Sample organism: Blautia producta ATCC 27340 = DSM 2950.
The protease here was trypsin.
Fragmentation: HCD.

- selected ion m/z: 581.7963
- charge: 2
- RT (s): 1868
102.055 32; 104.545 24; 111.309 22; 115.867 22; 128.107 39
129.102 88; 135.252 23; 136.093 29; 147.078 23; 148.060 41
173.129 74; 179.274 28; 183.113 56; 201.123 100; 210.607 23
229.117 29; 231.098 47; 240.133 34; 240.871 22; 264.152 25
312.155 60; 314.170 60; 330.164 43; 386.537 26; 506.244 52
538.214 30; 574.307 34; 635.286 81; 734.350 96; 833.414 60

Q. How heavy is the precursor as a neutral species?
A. Result 1161.578 Da; calc: (m/z − 1.00728) × 2.

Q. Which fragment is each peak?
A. 148.060 is y1+; 506.244 is y4+; 635.286 is y5+; 734.350 is y6+; 833.414 is y7+; 201.123 is b2+; 330.164 is b3+; 183.113 is b2-H2O+; 312.155 is b3-H2O+; 173.129 is a2+; 229.117 is internal EV; 231.098 is internal TE; 102.055 is E immonium

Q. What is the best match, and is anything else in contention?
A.
- VTEVVEKTEE - very strong, 99%

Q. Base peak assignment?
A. The ion b2+ gives the peak at m/z 201.123; it corresponds to the first 2 residues (VT), charge 1+.

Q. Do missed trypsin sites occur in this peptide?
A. Yes, 1; the enzyme did not cut after K7.